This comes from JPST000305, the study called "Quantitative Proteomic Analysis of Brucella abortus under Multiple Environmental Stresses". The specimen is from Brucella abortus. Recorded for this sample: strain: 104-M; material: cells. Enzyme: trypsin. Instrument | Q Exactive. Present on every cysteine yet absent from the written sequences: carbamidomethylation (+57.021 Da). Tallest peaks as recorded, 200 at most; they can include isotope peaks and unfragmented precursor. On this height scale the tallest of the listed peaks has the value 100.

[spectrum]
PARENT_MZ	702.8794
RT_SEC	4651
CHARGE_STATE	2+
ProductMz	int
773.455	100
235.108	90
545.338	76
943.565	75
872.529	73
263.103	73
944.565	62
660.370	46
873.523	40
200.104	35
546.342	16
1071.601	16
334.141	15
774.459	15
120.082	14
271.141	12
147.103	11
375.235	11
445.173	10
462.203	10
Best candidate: DFAQAVLN[+0.9840]GLISR
Match probability: 99%
Other possibilities: nothing close
Monoisotopic mass: 1403.7409 Da | Share of listed intensity explained: 94% | Bond coverage: 8 of 12 | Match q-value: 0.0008 | Species: Brucella abortus | Order not shown by the fragments: D1-F2, G9-L10, I11-R13
Marked peaks: 773.455: y7, 235.108: a2, 545.338: y5, 943.565: y9, 872.529: y8, 263.103: b2, 944.565: y9 iso1, 660.370: y6, 200.104: internal AQ, 546.342: y5 iso1, 1071.601: y10, 334.141: b3, 774.459: y7 iso1, 120.082: imm. F, 271.141: internal AQA, 375.235: y3, 445.173: b4-NH3, 462.203: b4